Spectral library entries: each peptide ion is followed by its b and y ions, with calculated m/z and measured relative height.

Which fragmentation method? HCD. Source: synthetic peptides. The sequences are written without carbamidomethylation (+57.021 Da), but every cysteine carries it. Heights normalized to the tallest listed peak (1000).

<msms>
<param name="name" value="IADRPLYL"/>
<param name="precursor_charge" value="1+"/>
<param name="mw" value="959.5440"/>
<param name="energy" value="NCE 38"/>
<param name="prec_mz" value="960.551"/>
<mz>185.128 295.165 300.155 456.257 505.302 661.403 829.457 847.467</mz>
<intensity>210 340 120 740 210 340 60 1000</intensity>
<annotation>"b(2)" "y(2)" "b(3)" "b(4)" "y(4)" "y(5)" "b(7)" "y(7)"</annotation>
</msms>

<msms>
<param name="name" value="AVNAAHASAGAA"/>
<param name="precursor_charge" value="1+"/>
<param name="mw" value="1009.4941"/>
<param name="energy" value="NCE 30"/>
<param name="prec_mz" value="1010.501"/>
<mz>285.156 356.193 427.230 564.289 584.279 635.326 655.316 722.358 793.395 850.417 921.454</mz>
<intensity>130 120 160 740 570 1000 120 430 290 320 340</intensity>
<annotation>"b(3)" "b(4)" "b(5)" "b(6)" "y(7)" "b(7)" "y(8)" "b(8)" "b(9)" "b(10)" "b(11)"</annotation>
</msms>

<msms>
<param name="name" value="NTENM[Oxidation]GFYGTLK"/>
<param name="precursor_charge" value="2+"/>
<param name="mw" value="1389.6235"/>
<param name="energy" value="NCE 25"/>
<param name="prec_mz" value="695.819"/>
<mz>147.113 216.098 260.197 345.140 361.245 418.266 459.183 466.731 523.752 581.329 588.274 606.219 638.798 663.240 728.398 785.419 810.309 932.455 973.372 1046.498 1175.540</mz>
<intensity>177 729 141 153 82 424 118 47 153 400 235 165 412 12 129 753 47 294 35 1000 682</intensity>
<annotation>"y(1)" "b(2)" "y(2)" "b(3)" "y(3)" "y(4)" "b(4)" "y(8)++" "y(9)++" "y(5)" "y(10)++" "b(5)" "y(11)++" "b(6)" "y(6)" "y(7)" "b(7)" "y(8)" "b(8)" "y(9)" "y(10)"</annotation>
</msms>

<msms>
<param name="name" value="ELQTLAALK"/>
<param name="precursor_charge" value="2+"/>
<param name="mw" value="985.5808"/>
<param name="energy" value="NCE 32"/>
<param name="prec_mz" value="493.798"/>
<mz>147.113 243.134 258.181 260.197 331.234 371.193 372.734 402.271 515.355 616.403 744.461</mz>
<intensity>450 120 20 330 390 50 30 680 380 1000 510</intensity>
<annotation>"y(1)" "b(2)" "y(5)++" "y(2)" "y(3)" "b(3)" "y(7)++" "y(4)" "y(5)" "y(6)" "y(7)"</annotation>
</msms>

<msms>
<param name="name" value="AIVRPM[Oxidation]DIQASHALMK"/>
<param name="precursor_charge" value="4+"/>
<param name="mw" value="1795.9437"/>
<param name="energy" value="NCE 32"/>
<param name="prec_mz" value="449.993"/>
<mz>147.113 185.128 278.153 300.170 343.686 379.205 391.237 443.234 453.225 462.274 499.776 505.259 538.281 575.976 599.333 668.346 679.334 686.365 757.403 799.413 806.919 863.461 885.461 998.545 1113.572</mz>
<intensity>500 484 290 161 177 145 177 81 81 371 97 97 613 65 306 548 65 581 1000 48 16 16 355 32 32</intensity>
<annotation>"y(1)" "b(2)" "y(2)" "y(5)++" "y(6)++" "y(7)++" "y(3)" "y(8)++" "y(12)+++" "y(4)" "y(9)++" "y(13)+++" "y(14)+++" "y(15)+++" "y(5)" "b(12)++" "y(12)++" "y(6)" "y(7)" "b(7)" "y(14)++" "y(15)++" "y(8)" "y(9)" "y(10)"</annotation>
</msms>

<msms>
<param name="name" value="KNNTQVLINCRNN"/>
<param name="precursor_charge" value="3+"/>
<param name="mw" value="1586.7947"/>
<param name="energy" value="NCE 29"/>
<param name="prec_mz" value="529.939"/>
<mz>133.061 282.121 293.651 339.143 343.185 357.188 395.685 399.727 403.205 452.227 456.269 458.236 563.235 586.294 671.356 677.278 685.363 728.378 790.362 798.447 903.447 911.531 1002.515</mz>
<intensity>80 20 150 60 170 10 80 80 50 30 10 30 230 420 30 1000 780 60 600 450 180 40 30</intensity>
<annotation>"y(1)" "y(4)++" "b(5)++" "y(5)++" "b(6)++" "b(3)" "y(6)++" "b(7)++" "y(3)" "y(7)++" "b(8)++" "b(4)" "y(4)" "b(5)" "b(11)++" "y(5)" "b(6)" "b(12)++" "y(6)" "b(7)" "y(7)" "b(8)" "y(8)"</annotation>
</msms>

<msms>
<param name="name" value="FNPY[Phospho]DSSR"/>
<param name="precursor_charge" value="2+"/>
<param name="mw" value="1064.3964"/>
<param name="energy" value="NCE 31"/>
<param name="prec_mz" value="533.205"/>
<mz>175.119 262.119 262.151 349.183 402.650 459.671 464.210 707.240 804.292 918.335</mz>
<intensity>20 110 10 60 1000 30 40 50 560 10</intensity>
<annotation>"y(1)" "b(2)" "y(2)" "y(3)" "y(6)++" "y(7)++" "y(4)" "y(5)" "y(6)" "y(7)"</annotation>
</msms>